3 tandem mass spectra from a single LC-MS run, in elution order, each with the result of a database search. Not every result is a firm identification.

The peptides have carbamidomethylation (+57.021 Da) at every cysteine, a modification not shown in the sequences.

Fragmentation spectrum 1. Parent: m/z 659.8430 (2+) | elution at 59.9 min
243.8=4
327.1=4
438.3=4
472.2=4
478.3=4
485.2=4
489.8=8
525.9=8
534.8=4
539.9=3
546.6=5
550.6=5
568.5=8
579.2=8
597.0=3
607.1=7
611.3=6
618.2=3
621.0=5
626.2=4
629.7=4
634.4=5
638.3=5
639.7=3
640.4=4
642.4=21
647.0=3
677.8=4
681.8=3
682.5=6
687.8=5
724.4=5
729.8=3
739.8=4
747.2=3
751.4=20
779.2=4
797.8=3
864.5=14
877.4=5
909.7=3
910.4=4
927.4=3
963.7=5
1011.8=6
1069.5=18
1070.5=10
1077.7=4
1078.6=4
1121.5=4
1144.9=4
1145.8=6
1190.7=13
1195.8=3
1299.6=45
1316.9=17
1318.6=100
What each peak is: 478.3 y4, 638.3 y5, 751.4 y6, 864.5 y7, 1077.7 y9, 1190.7 y10, 568.5 b5, 438.3 b4-NH3, 1011.8 b9-H2O, 1078.6 y9 13C
Top hit: KINVILCTSDR, 99%

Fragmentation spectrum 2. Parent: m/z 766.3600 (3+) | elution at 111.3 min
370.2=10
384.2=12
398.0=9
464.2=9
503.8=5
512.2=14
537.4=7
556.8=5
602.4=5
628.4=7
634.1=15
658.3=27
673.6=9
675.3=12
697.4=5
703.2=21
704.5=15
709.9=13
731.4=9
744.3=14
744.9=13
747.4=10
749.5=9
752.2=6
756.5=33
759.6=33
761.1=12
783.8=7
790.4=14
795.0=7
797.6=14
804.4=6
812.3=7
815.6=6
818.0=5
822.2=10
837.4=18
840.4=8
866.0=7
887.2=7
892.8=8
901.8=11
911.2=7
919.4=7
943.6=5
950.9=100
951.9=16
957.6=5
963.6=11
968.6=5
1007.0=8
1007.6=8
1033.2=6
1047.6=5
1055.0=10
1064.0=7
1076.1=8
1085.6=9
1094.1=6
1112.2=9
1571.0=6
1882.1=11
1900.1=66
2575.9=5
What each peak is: 556.8 y11++, 744.3 y14++, 837.4 y16++, 1900.1 y18, 950.9 y18++, 634.1 y18+++, 1007.0 y19++, 1064.0 y20++, 709.9 y20+++, 911.2 b18++, 1047.6 b20++, 1076.1 b21++, 790.4 y8-NH3, 892.8 y17-H2O++, 1055.0 y20-H2O++, 370.2 a4, 901.8 y17++ or b18-H2O++
Top hit: LGNLPESVEVFPAHGEGSLCGK, 90%

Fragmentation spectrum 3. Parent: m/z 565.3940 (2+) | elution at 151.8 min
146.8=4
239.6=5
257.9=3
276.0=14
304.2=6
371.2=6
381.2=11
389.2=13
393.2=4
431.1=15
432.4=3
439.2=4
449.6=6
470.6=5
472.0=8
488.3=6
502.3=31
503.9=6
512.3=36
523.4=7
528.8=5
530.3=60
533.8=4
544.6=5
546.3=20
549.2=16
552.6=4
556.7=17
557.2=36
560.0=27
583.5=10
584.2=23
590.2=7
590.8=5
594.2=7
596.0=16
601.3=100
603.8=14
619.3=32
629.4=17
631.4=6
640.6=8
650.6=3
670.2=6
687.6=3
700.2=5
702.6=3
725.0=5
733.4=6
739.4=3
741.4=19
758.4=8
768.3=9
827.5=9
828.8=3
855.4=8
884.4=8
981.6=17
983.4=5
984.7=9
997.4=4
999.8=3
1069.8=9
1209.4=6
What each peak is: none made
Top hit: no reliable match

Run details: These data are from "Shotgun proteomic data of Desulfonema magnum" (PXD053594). The origin of the sample is Desulfonema magnum str. Montpellier. The study asks how the sulfate-reducing Desulfobacteraceae family achieves its broad substrate range, using proteogenomics of six representative species grown on many substrates. This dataset holds shotgun proteomes of Desulfonema magnum cells grown with different single organic substrates (aliphatic acids and aromatic compounds), one run per substrate here. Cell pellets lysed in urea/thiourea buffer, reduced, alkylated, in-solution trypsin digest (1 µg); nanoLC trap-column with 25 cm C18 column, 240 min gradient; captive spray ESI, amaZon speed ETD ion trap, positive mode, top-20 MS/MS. Recorded for this sample: material: cells; medium: 3-phenylpropanoate; extract: whole-cell lysate, in-solution tryptic digest (shotgun). Digestion was done with trypsin. Spectrometer: Bruker Daltonics amaZon series. Expect fragment mass errors of up to 0.5 m/z.